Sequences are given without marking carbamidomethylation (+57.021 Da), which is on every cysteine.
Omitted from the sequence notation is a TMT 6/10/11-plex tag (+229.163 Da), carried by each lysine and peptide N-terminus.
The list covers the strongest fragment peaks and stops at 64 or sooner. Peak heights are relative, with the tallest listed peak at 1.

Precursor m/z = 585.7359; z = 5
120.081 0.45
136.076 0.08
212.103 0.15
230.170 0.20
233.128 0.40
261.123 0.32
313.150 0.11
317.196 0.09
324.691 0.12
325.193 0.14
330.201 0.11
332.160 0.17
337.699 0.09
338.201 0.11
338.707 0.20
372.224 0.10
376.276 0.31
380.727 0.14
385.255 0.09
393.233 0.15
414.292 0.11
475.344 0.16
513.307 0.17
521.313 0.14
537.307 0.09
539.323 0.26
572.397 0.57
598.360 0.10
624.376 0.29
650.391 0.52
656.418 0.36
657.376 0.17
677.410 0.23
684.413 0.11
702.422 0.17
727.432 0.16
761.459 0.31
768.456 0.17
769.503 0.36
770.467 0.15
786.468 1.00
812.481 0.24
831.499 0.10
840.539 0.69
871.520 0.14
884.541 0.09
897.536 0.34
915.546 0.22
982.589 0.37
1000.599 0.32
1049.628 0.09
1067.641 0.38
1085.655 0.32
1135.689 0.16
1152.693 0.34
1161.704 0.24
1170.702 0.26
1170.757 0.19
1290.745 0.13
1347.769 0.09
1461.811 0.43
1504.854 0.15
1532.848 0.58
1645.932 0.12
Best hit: ALQDFKEGNAIFTFPNTPVK 0.99
Modifications: only the fixed ones; Molecular formula: C128[13C]12H217N28[15N]3O36; Monoisotopic mass: 2923.6416 Da; Error: +0.5 ppm; Explained intensity: 29%; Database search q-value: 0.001; From protein: Sulfide:quinone oxidoreductase, mitochondrial (SQOR, Q9Y6N5); Location: 181-200; Order not shown by the fragments: A1-L2, Q3-D4, F5-K6, F12-F14, P15-T17
Marked peaks: 120.081 (immonium F) | 230.170 (cleaved tag) | 313.150 (internal PNT) | 376.276 (y1) | 414.292 (b2) | 475.344 (y2) | 572.397 (y3) | 656.418 (y4-NH3) | 657.376 (b4) | 770.467 (y5-NH3) | 884.541 (y6) | 1161.704 (b6) | 1290.745 (b7) | 1347.769 (b8) | 1461.811 (b9) | 1504.854 (a10) | 1532.848 (b10) | 1645.932 (b11)

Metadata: Source organism: Homo sapiens. Proteolysis: trypsin. Analysis was carried out on Q Exactive HF-X. Fragment m/z values are singly charged equivalents where a charge could be assigned, and as recorded otherwise.